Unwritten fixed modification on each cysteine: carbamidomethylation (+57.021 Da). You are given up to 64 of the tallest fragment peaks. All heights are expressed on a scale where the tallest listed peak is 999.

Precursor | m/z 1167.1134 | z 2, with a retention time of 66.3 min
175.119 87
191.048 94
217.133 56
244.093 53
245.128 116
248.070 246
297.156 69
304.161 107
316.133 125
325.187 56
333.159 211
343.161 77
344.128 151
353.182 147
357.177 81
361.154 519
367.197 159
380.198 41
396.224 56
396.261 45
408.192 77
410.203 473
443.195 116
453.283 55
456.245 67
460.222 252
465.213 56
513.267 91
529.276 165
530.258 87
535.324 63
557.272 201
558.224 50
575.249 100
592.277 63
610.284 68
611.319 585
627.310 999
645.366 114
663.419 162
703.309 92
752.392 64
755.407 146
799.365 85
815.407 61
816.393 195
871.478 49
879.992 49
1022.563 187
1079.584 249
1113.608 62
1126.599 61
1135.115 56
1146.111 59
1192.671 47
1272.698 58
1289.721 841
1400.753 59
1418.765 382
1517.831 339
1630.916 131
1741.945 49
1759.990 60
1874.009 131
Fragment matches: y(1) 175.119, y(2) 304.161, y(4) 530.258, y(5) 627.310, y(6) 755.407, y(9) 1022.563, y(10) 1079.584, y(11) 1192.671, y(12) 1289.721, y(12)++ 645.366, y(13) 1418.765, y(14) 1517.831, y(15) 1630.916, y(16)++ 879.992, y(17) 1874.009, b(1) 191.048, b(2) 248.070, b(3) 361.154, b(4) 460.222, b(5) 575.249, b(6) 703.309, b(7) 816.393, y(5)-NH3 610.284, y(12)-NH3 1272.698, y(13)-H2O 1400.753, y(16)-NH3 1741.945, y(16)-NH3++ 871.478, b(3)-CH4SO 297.156, b(4)-CH4SO 396.224, b(7)-CH4SO 752.392, b(7)-NH3 799.365, a(3) 333.159, p-CH4SO++ 1135.115, int DQ 244.093, int LGPG 325.187, int VDQ 343.161, int DQL 357.177, int PGLK 396.261, int LVDQ 456.245, int PLGPGL 535.324
Proposed peptide: (+43.01)-M(+15.99)GLVDQLVEPLGPGLKPPEER
Conf.: 99%
Modifications: carbamylation on the N-terminus and oxidation on M1; Monoisotopic mass: 2332.2097 Da; Error: +1.1 ppm; Protein's organism: Homo sapiens; Precursor neutral mass: 2332.212 Da

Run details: Derived from Homo sapiens. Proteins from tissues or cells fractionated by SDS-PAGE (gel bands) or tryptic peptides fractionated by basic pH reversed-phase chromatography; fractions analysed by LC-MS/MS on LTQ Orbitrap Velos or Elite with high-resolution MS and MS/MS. Protein cleavage by trypsin. Fragmented by HCD.